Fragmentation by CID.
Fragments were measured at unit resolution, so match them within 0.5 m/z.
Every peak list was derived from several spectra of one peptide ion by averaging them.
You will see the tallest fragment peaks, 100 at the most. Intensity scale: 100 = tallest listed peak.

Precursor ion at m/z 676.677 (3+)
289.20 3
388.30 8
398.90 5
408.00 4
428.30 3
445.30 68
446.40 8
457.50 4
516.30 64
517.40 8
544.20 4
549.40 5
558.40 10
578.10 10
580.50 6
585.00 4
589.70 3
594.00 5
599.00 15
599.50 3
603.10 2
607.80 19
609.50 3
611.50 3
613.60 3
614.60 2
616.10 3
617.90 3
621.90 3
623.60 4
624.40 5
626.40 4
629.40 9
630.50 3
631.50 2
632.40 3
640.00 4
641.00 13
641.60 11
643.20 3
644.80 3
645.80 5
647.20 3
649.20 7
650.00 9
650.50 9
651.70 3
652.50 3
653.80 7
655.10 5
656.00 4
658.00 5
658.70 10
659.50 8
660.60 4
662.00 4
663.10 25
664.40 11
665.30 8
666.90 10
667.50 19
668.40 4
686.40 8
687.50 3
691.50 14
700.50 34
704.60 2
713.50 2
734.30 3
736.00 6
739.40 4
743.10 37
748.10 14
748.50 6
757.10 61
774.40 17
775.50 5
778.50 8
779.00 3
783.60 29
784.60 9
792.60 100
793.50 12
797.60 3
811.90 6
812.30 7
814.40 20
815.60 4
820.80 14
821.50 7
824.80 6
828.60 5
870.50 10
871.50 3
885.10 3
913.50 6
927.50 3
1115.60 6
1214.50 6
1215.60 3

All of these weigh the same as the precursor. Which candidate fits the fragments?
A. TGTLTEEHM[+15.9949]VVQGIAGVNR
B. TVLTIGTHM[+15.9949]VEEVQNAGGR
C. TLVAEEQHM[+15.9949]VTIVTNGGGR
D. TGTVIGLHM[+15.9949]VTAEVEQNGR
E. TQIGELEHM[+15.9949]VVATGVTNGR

A, which is TGTLTEEHM[+15.9949]VVQGIAGVNR. How many b and y ions does each candidate match? 26 for A, 9 for B, 9 for C, 6 for D and 9 for E.

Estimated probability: 99%
Assignments: 792.60: b15^2 | 445.30: y4 | 516.30: y5 | 757.10: b14^2 | 700.50: b13^2 | 783.60: b15-H2O^2 | 663.10: b12-H2O^2 | 814.40: y8 | 607.80: b11^2 | 599.00: b11-H2O^2 | 748.10: b14-H2O^2 | 691.50: b13-H2O^2 | 820.80: b16^2 | 558.40: b10^2 | 870.50: b17^2 | 629.40: y6 | 517.40: y5 M+1 | 686.40: y7 | 446.40: y4 M+1 | 388.30: y3 | 1214.50: b11 | 913.50: y9 | 1115.60: b10 | 815.60: y8 M+1 | 630.50: y6 M+1 | 289.20: y2 | 1215.60: b11 M+1 | 687.50: y7 M+1